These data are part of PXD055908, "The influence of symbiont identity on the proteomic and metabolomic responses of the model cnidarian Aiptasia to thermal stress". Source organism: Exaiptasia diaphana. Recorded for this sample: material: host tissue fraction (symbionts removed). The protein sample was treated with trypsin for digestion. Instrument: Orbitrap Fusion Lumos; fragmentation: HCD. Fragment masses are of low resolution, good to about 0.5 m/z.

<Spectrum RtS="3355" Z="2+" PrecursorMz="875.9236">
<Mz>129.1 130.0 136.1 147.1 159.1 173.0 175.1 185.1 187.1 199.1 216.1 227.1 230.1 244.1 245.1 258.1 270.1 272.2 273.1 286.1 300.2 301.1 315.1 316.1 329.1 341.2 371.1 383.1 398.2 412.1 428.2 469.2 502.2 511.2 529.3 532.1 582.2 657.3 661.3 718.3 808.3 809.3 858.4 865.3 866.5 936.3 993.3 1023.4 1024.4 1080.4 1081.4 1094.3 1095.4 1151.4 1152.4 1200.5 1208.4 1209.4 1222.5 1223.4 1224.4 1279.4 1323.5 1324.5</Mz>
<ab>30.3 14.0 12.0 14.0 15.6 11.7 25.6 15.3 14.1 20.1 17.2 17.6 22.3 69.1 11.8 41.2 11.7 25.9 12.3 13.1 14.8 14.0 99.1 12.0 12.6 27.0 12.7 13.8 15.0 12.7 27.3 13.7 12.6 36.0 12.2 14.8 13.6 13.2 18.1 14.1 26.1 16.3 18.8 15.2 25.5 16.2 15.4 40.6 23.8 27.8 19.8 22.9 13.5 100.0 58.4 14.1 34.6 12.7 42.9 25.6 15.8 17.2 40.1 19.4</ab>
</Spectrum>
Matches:
  (+57.02)-ADALTAGASQFETNAAR (moderate, 80%)
  AD(+57.02)ALTAGASQFETNAAR (very weak, 5%)
Too few site-determining ions to place the modification firmly.
Explained peaks for the first candidate: 129.1 [b1], 175.1 [y1], 216.1 [a2], 244.1 [b2], 315.1 [b3], 428.2 [b4], 511.2 [b5-18], 529.3 [b5], 532.1 [y5], 582.2 [b6-18], 657.3 [b7], 661.3 [y6], 808.3 [y7], 809.3 [y7+i], 936.3 [y8], 1023.4 [y9], 1024.4 [y9+i], 1094.3 [y10], 1095.4 [y10+i], 1151.4 [y11], 1152.4 [y11+i], 1222.5 [y12], 1223.4 [y12+i], 1323.5 [y13], 1324.5 [y13+i]